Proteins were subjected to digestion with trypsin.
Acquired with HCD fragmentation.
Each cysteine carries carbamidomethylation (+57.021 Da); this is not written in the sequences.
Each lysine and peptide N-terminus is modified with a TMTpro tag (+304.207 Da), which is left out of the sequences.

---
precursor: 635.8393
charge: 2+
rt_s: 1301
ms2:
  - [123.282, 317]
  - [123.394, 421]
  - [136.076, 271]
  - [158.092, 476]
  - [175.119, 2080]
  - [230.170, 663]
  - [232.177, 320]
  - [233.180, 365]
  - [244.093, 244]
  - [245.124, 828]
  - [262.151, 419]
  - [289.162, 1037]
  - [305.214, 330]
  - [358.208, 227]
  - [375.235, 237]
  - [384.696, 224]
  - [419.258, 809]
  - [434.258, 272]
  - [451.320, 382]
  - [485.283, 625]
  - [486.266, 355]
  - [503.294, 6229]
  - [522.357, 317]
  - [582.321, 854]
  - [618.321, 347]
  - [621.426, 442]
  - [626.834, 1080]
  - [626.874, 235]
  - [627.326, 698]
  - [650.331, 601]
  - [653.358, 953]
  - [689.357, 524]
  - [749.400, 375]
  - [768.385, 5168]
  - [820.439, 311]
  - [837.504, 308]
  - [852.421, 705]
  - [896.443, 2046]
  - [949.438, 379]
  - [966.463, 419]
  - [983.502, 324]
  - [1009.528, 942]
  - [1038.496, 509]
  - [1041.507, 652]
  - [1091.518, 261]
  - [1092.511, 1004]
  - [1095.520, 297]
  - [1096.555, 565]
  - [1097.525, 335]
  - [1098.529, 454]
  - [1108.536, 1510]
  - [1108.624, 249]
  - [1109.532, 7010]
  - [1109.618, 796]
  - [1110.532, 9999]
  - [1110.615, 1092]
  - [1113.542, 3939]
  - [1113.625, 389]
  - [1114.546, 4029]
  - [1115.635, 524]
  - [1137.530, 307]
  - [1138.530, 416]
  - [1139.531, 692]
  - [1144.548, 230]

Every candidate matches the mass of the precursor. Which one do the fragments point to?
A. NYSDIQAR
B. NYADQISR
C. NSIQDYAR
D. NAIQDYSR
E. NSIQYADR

Candidate B. Matched b and y ions: 6 for A, 14 for B, 4 for C, 6 for D and 4 for E.

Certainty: 0.99
Explained peaks:
  136.076 imm(Y)
  158.092 y1-NH3+
  175.119 y1+
  245.124 y2-NH3+
  262.151 y2+
  305.214 tag ion
  358.208 y3-NH3+
  375.235 y3+
  419.258 b1+
  485.283 y4-H2O+
  486.266 y4-NH3+
  503.294 y4+
  582.321 b2+
  618.321 y5+
  626.834 p-H2O++
  627.326 p-NH3++
  653.358 b3+
  689.357 y6+
  768.385 b4+
  852.421 y7+
  896.443 b5+
  1009.528 b6+
  1096.555 b7+